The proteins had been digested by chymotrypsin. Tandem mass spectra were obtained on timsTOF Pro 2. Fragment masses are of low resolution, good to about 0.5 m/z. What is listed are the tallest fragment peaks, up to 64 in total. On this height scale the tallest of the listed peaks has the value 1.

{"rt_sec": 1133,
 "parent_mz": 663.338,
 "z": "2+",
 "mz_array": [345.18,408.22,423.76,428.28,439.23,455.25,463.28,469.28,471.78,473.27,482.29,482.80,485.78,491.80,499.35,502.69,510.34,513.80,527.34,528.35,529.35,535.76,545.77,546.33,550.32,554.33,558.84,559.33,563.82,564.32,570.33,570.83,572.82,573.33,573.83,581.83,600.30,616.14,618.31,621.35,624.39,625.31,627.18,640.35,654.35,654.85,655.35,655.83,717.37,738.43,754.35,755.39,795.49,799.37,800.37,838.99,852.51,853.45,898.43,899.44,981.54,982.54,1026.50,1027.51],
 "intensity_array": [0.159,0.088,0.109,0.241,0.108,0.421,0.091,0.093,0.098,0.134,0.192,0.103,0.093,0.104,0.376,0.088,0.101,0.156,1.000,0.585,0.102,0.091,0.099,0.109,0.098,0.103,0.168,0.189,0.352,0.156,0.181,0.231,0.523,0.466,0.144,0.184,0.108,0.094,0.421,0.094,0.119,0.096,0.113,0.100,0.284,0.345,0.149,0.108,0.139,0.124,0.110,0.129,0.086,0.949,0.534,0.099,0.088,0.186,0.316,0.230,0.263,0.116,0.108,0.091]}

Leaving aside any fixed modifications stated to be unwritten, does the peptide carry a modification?
No, there is none to report.

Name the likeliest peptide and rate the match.
GELKVPNDKYY (99%)

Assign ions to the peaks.
y2 at 345.18 | b4 at 428.28 | y3-H2O at 455.25 | y3 at 473.27 | b5-NH3 at 510.34 | y8++ at 513.80 | b5 at 527.34 | y9++ or y4-H2O at 570.33 | b10++ at 572.82 | b6 at 624.39 | prec-H2O++ at 654.35 | b7 at 738.43 | y6 at 799.37 | y6 M+1 at 800.37 | b8 at 853.45 | y7 at 898.43 | y7 M+1 at 899.44 | b9 at 981.54 | b9 M+1 at 982.54 | y8 at 1026.50

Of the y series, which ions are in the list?
y2, y3, y6, y7 and y8.